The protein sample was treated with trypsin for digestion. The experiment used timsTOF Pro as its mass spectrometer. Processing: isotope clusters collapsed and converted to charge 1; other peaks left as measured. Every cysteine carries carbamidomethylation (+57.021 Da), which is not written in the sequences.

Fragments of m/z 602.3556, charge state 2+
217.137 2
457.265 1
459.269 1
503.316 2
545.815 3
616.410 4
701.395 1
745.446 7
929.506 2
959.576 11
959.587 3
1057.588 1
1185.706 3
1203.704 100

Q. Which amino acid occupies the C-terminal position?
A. K, that is, lysine.

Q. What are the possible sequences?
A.
1. LMK[hydroxyisobutyryl]EILDKK [0.90]

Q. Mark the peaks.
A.
a2 217.137
int. K[hydroxyisobutyryl]EI 457.265
b3 459.269
y4 503.316
y8^2 545.815
y5 616.410
b5 701.395
y6 745.446
b7 929.506
y7 959.576
b8 1057.588
parent 1203.704

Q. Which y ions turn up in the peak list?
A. y4, y5, y6, y7 and y8.